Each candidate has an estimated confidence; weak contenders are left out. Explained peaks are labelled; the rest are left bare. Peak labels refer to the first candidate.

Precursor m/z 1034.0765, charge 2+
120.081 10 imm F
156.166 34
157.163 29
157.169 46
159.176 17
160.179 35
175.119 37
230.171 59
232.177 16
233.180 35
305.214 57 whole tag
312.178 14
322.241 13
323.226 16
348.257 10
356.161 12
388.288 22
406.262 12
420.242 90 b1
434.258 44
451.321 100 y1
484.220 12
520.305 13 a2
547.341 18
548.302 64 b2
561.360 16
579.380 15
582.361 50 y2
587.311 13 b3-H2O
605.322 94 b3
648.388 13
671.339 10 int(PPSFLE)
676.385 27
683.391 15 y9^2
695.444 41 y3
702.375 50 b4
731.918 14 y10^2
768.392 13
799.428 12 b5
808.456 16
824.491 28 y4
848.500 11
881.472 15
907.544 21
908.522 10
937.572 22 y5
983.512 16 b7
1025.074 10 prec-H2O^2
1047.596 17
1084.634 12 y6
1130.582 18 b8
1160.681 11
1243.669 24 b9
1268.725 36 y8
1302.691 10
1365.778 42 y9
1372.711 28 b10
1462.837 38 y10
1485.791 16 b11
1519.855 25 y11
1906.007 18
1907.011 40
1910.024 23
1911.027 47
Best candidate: [+304.2071]-DQGPPPSFLELMK[+304.2071] (0.99)
Theoretical neutral mass: 2066.1367 Da
Source protein: Paraneoplastic antigen Ma2 (PNMA2, Q9UL42)
Location: 317-329
Stretches of unproven order: P6-S7

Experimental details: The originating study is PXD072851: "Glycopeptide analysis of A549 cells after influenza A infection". Protease for the digest: trypsin. For these spectra the fragmentation method was HCD.